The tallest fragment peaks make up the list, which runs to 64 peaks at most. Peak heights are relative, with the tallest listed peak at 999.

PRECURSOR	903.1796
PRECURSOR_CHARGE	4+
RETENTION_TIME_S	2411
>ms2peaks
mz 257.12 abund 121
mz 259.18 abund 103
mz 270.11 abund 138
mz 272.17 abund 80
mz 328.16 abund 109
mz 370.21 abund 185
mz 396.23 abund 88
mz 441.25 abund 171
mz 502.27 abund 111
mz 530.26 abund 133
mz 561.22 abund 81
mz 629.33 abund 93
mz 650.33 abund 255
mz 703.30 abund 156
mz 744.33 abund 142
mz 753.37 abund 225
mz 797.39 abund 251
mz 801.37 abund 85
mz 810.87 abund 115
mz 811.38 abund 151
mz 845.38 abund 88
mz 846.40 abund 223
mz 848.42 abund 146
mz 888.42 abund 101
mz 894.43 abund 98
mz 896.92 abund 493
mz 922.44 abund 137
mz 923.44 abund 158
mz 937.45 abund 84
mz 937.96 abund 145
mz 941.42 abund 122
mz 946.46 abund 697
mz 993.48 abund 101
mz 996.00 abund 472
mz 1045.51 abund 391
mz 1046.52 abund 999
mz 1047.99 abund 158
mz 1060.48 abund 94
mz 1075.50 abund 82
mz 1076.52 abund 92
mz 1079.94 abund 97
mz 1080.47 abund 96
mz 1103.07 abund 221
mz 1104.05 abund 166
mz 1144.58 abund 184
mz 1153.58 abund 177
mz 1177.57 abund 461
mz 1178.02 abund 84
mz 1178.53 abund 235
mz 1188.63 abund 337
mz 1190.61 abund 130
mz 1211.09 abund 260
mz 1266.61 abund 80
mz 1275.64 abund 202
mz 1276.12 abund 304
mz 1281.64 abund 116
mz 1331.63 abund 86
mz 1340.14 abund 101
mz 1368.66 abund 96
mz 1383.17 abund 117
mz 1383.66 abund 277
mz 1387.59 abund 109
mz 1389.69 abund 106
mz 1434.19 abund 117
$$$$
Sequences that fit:
  AIGQAGDMTSQEDTLTVVTADHSHVFTFGGYTPR: 99%
Mods: none
Elemental formula: C156H237N43O54S
Calculated mass: 3608.6842 Da
Error: +1.4 ppm
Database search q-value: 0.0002
Source protein: Alkaline phosphatase (ALPL, A0A3Q2GYF5)
Residues: 443-476
Protein's organism: Equus caballus
Precursor neutral mass: 3608.689 Da
Residues whose order the peaks leave open: A1-Q4, G6-M8, S10-Q11, F26-T27, G29-T32, P33-R34
Marked peaks: internal-GQA 257.12, y2 272.17, b4 370.21, b5 441.25, y6 650.33, b8 744.33, y13 2+ 753.37, y7 797.39, y14 2+ 810.87, b9 845.38, y15 2+ 846.40, y16-NH3 2+ 888.42, y16 2+ 896.92, y25 3+ 922.44, y17-H2O 2+ 937.45, y17-NH3 2+ 937.96, y17 2+ 946.46, y18 2+ 996.00, y9 1045.51, y19 2+ 1046.52, b11 1060.48, y20 2+ 1103.07, y10 1144.58, y21 2+ 1153.58, y22 2+ 1211.09, y23-H2O 2+ 1266.61, y23 2+ 1275.64, y11 1281.64, y12 1368.66, y25 2+ 1383.17, y25 2+ isotope 1383.66, b14-H2O 1387.59
Another precursor seems to contribute: GPDFLVTEVENGGSLGSK (2+), giving b3 270.11, b5 530.26, b6 629.33, y9 848.42, y11 1076.52, y12 1177.57

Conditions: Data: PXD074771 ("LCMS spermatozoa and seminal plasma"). Source species: Equus caballus. Conditions of this sample: material: spermatozoa (semen pellet). The digest was prepared with trypsin. Fragmentation by HCD; spectra measured on Q Exactive HF.